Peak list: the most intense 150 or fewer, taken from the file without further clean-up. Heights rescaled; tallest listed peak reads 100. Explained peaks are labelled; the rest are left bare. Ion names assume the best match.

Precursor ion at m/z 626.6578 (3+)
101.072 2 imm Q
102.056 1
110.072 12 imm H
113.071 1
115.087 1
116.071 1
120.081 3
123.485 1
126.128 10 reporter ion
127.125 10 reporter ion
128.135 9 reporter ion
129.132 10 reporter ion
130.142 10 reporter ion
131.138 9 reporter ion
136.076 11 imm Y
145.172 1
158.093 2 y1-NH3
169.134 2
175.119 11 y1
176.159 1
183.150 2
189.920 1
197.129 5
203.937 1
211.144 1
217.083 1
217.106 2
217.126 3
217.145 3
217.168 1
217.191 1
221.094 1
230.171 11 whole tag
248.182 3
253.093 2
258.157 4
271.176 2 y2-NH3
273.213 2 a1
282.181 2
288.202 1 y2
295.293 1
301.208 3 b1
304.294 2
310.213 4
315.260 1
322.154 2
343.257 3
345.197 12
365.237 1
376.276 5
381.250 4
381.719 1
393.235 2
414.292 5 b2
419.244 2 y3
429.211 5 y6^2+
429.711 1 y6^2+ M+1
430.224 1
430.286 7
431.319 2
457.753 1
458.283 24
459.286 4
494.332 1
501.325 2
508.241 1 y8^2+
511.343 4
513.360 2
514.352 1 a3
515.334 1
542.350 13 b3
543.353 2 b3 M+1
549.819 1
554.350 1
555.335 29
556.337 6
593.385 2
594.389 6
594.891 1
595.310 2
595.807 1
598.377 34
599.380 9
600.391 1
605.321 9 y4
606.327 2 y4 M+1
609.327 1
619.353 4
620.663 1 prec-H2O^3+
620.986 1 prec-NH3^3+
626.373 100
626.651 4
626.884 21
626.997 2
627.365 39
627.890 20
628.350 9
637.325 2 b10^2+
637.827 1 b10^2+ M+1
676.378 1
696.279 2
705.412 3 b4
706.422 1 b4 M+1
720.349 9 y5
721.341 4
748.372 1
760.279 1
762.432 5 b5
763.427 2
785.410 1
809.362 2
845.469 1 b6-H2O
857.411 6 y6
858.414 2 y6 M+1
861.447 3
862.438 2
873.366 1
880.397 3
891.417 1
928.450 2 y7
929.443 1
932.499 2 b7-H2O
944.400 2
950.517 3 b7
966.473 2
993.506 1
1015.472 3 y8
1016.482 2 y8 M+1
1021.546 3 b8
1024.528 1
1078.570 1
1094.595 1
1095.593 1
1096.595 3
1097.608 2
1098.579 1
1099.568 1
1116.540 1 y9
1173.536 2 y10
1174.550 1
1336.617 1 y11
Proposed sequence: (tmt)-AIQYGTSAHDWMLR
Probability correct: 0.99
Chemical formula: C81[13C]4H129N22[15N]O23S
Theoretical neutral mass: 1876.9457 Da
Mass error: +3.1 ppm
Matched intensity: 31%
Protein: Branched-chain-amino-acid aminotransferase, mitochondrial (Bcat2, O35854)
Stretches of unproven order: none

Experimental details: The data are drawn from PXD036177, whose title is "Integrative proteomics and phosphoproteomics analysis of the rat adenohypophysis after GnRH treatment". The material is from Rattus norvegicus. Sample conditions: material: adenohypophysis; multiplexed conditions: negative control and GnRH (gonadorelin) treated. Peptides were produced with trypsin as the protease. The measurements used Q Exactive HF as the mass spectrometer and HCD for fragmentation.